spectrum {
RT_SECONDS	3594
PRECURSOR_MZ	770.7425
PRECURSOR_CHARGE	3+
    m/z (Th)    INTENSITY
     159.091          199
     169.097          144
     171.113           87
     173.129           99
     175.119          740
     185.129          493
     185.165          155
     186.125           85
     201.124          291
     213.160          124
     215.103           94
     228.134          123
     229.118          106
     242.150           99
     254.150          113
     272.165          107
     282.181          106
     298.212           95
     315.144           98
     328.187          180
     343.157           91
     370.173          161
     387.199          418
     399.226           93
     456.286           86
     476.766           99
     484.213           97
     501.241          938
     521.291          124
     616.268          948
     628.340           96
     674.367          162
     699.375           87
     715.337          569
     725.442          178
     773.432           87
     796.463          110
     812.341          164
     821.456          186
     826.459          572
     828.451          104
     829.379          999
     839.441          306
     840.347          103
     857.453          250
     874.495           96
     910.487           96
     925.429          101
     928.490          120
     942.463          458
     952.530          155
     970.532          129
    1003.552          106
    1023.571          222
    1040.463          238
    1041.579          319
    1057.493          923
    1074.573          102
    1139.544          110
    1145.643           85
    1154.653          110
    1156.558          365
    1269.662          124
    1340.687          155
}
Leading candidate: LALGTWQSIALVDLNVDNPDR 99%
Elemental formula: C102H164N28O33
Calculated monoisotopic mass: 2309.2016 Da
Intensity explained: 76%
Bonds covered: 15 of 20
Protein: Secondary thiamine-phosphate synthase enzyme (FRAAL5049, Q0RFQ2)
Neutral mass: 2309.206 Da
Residues whose order the peaks leave open: L1-A2, G4-T5, W6-S8, P19-D20
What each peak is: 159.091 imm(W) | 171.113 int. LG | 173.129 int. SI-CO | 175.119 y1 | 185.129 b2 | 185.165 int. LV-CO | 201.124 int. SI | 213.160 int. LV | 215.103 int. VD | 228.134 int. LN | 229.118 int. DL | 242.150 int. ALG | 298.212 b3 | 315.144 int. WQ | 328.187 int. LVD | 370.173 y3-NH3 | 387.199 y3 | 399.226 int. ALVD | 456.286 b5 | 484.213 y4-NH3 | 501.241 y4 | 616.268 y5 | 715.337 y6 | 829.379 y7 | 839.441 b8-H2O | 857.453 b8 | 925.429 y8-NH3 | 942.463 y8 | 952.530 b9-H2O | 970.532 b9 | 1023.571 b10-H2O | 1040.463 y9-NH3 | 1041.579 b10 | 1057.493 y9 | 1139.544 y10-NH3 | 1154.653 b11 | 1156.558 y10 | 1340.687 y12

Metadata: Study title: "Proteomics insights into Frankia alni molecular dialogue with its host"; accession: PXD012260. Sample from Frankia alni ACN14a. The sample: strain: ACN14a. Enzyme used for proteolysis: trypsin. Measured on Q Exactive.